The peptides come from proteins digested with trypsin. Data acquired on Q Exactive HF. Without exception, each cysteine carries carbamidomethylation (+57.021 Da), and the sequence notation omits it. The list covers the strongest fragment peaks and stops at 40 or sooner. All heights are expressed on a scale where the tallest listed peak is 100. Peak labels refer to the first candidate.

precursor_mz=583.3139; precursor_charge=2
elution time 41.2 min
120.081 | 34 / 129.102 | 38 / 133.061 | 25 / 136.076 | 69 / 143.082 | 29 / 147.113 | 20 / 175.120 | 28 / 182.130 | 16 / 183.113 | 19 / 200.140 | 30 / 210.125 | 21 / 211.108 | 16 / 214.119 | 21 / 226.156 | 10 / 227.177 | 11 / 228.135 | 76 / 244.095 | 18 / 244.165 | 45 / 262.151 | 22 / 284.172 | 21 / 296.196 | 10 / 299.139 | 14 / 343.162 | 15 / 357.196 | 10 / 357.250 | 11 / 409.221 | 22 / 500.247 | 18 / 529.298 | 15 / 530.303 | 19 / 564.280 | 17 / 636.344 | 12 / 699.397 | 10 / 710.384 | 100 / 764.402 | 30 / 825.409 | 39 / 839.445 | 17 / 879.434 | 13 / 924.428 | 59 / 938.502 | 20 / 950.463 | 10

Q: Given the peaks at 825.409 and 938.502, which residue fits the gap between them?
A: Here the gap is 113.093, a match for leucine or isoleucine (L/I) with its residue mass of 113.084.

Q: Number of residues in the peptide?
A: Residue count: 10.

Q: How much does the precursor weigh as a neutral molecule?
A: A neutral mass of 1164.613 Da follows from (m/z − 1.00728) × 2.

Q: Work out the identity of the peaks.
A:
y1	147.11
y2	284.17
y4	500.25
y6	710.38
y7	825.41
y8	938.50
b2	228.14
y1-H2O	129.10
b2-H2O	210.13
b2-NH3	211.11
a2	200.14
NID internal	343.16
PLSEH internal	564.28

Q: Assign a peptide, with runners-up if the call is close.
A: LNIDPLSEHK
Estimated confidence: 99%